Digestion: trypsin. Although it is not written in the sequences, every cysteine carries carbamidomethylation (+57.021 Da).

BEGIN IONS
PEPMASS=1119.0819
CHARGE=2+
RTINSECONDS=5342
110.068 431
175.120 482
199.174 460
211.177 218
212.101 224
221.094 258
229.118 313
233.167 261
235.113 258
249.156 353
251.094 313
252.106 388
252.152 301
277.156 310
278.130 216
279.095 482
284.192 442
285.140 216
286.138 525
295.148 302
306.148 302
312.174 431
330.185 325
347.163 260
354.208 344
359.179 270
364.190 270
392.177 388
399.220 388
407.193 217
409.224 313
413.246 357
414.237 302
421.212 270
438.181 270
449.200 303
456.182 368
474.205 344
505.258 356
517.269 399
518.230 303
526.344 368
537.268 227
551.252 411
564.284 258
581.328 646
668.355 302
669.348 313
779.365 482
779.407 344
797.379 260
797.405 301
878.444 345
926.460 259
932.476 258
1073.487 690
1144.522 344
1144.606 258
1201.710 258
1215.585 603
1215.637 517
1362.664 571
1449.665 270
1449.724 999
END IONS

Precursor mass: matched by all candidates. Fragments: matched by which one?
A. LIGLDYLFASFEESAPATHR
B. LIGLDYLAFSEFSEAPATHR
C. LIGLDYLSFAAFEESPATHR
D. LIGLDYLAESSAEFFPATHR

The answer is C.

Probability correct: 99%
Peak identities: 175.120 [y1+], 312.174 [y2+], 668.355 [y6+], 797.379 [y7+], 1073.487 [y9+], 1144.522 [y10+], 1215.585 [y11+], 1362.664 [y12+], 1449.665 [y13+], 284.192 [b3+], 295.148 [y2-NH3+], 564.284 [y5-NH3+], 779.365 [y7-H2O+], 286.138 [int. GLD], 392.177 [int. LDY], 399.220 [int. IGLD], 449.200 [int. GLDY], 505.258 [int. LDYL], 110.068 [immonium H]